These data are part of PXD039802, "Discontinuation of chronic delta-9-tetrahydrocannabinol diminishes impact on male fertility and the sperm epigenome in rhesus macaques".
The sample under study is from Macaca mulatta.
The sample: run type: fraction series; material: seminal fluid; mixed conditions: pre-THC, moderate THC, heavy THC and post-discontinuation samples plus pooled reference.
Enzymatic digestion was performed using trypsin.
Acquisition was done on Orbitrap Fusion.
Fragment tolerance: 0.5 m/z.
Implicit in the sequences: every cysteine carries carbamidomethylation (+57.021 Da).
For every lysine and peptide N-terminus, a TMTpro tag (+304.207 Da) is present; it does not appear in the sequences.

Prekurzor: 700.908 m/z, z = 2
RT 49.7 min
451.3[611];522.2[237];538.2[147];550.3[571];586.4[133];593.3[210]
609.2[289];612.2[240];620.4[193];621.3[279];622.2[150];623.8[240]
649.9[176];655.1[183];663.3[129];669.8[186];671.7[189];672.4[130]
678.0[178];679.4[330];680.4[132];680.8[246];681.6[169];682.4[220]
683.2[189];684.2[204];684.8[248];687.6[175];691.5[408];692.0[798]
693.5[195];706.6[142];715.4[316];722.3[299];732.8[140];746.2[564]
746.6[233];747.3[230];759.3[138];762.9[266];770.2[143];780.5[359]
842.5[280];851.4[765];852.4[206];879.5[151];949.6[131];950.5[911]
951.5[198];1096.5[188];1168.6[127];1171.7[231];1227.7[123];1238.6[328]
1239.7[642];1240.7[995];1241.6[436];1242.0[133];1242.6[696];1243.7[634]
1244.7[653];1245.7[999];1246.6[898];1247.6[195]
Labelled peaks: 451.3 is y1, 550.3 is y2, 679.4 is y3, 780.5 is y4, 879.5 is y5, 522.2 is b2, 621.3 is b3, 722.3 is b4, 851.4 is b5, 950.5 is b6, 593.3 is a3, 692.0 is parent-H2O^2, 622.2 is b3 isotope, 680.4 is y3 isotope, 852.4 is b5 isotope, 951.5 is b6 isotope
Peptide: GCVTEVK
Confidence in the match: 98%
Lower-ranked matches: -
Modifications: only the fixed ones
Monoisotopic mass: 1399.7990 Da
Cleavages seen: 5 of 6
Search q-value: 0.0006
Observed mass: 1399.801 Da
Residues the ladder does not order: G1-C2